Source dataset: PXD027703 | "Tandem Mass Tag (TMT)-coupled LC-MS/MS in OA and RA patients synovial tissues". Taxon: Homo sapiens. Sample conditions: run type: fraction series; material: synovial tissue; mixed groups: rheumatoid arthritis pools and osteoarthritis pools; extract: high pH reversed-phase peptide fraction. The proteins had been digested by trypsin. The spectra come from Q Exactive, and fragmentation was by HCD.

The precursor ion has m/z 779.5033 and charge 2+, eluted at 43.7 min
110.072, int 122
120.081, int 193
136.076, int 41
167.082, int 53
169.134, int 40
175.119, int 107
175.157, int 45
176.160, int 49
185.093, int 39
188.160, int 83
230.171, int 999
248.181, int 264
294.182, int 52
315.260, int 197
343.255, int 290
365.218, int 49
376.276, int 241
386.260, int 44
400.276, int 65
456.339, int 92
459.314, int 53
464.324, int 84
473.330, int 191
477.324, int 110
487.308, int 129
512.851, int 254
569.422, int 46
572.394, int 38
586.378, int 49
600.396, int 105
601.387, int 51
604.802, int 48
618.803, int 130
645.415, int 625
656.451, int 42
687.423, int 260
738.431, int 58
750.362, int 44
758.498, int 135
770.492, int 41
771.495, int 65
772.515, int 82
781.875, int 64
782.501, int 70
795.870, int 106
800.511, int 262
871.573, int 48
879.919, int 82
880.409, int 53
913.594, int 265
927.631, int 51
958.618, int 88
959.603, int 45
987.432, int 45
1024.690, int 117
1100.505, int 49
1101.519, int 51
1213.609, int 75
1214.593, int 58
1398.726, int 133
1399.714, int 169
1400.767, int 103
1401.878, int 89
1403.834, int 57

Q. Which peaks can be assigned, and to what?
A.
ion	m/z
intact tag	230.171
a1	315.260
b1	343.255
y1	376.276
b2	400.276
a3	459.314
y2	477.324
b3	487.308
a4	572.394
b4	600.396
y4	645.415
b5	687.423
y5	758.498
precursor-H2O 2+	770.492
a6	772.515
b6-H2O	782.501
b6	800.511
b7	913.594
y7	958.618

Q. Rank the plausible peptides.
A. (+229.16)-LGSLSLLPATK(+229.16) (0.99)

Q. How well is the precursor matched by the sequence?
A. Since the calculated m/z is 779.5026, the error works out to +0.8 ppm.

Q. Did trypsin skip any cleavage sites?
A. There are none.